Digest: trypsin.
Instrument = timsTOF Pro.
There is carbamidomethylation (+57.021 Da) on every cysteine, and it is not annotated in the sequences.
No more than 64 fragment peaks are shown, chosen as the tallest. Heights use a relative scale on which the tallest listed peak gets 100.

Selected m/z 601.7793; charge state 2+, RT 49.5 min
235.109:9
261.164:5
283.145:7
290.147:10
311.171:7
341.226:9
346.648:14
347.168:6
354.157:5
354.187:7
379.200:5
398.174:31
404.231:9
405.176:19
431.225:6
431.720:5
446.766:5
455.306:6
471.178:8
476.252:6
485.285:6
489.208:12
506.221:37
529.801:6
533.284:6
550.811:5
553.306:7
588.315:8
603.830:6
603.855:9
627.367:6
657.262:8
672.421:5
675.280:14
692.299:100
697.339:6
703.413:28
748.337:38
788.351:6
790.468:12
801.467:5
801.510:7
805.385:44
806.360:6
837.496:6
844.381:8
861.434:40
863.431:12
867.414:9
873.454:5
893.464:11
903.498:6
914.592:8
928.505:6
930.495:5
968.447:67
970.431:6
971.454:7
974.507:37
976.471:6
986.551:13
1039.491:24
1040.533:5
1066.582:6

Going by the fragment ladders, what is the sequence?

The neutral mass calculated from the precursor m/z 601.7793 and charge 2+ is 1201.544 Da.

We read the y series from the C-terminus, starting from water plus a proton (19.018):
y2 290.147: +271.129 = possibly D + R
y3 405.176: +115.029 = D
y4 506.221: +101.045 = T
y5 692.299: +186.078 = W
y6 805.385: +113.086 = L/I
y7 968.447: +163.062 = Y
y8 1039.491: +71.044 = A
Gap between the last y ion and the whole peptide (MH+): 163.06 = Y

b series, read from the N-terminus, starting from a proton (1.007):
b2 235.109: +234.102 = possibly A + Y, or F + S, or H + P
b3 398.174: +163.065 = Y
b5 697.339: +299.165 = possibly L/I + W

That gives YAYLWTD<gap 271.129>; these steps do not settle the rest. Any L could be I.

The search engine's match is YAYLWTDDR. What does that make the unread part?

DR weighs 271.128, for the gap of 271.129.
Calculated mass 1201.540 Da; observed 1201.544 Da.

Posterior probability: 0.99
Assigned peaks:
* 290.147 = y2 +DR
* 405.176 = y3 +D
* 506.221 = y4 +T
* 692.299 = y5 +W
* 346.648 = y5^2
* 805.385 = y6 +L
* 968.447 = y7 +Y
* 1039.491 = y8 +A
* 235.109 = b2 +YA
* 398.174 = b3 +Y
* 697.339 = b5 +LW
* 675.280 = y5-NH3
* 788.351 = y6-NH3